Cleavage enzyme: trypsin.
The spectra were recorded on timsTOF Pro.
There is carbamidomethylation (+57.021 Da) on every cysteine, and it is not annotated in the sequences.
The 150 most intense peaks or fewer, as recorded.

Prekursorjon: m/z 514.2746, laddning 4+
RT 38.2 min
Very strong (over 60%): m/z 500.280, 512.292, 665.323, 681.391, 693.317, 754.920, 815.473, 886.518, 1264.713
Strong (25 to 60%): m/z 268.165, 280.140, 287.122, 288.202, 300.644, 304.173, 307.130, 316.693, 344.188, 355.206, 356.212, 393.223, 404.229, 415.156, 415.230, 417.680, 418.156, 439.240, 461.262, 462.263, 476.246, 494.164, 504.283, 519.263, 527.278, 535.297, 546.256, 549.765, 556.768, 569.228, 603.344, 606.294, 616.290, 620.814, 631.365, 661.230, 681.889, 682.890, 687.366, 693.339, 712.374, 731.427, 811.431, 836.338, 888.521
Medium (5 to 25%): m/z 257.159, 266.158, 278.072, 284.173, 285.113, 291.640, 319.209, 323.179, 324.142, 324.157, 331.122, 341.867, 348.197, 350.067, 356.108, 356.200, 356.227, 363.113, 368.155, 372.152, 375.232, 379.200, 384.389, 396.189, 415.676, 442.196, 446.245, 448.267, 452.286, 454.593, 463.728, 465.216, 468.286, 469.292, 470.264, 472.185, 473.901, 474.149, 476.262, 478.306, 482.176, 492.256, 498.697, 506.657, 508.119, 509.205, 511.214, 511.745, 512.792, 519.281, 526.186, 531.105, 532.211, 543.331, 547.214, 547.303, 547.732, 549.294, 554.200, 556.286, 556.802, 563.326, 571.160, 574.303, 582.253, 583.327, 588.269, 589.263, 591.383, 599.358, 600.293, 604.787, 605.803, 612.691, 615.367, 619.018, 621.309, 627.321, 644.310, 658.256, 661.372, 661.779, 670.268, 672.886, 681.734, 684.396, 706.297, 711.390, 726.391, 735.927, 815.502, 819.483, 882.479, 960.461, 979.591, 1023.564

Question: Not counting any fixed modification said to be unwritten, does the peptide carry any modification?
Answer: Negative.

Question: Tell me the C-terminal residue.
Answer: Lysine (K).

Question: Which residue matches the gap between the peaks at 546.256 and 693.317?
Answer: Gap of 147.061 observed, consistent with residue mass 147.068 for phenylalanine (F).

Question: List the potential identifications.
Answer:
1. SDSQKFPVAAHALAYLAHK	99%

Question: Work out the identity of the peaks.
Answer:
268.17 PVA internal
280.14 AAH internal
284.17 y2
331.12 DSQ internal
341.87 y9(3+)
355.21 y3
393.22 AHAL internal
404.23 QKF internal
415.23 FPVA internal
418.16 b4
454.59 y13(3+)
468.29 y4
476.26 PVAAH internal
512.29 y9(2+)
512.79 y9(2+) 13C
546.26 b5
583.33 y11(2+)
631.37 y5
665.32 a6
672.89 y13-17(2+)
681.39 y13(2+)
681.89 y13(2+) 13C
693.32 b6
712.37 b14(2+)
754.92 y14(2+)
815.47 y7
886.52 y8
960.46 b9
1023.56 y9
1264.71 y12

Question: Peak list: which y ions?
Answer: y2, y3, y4, y5, y7, y8, y9, y11, y12, y13 and y14.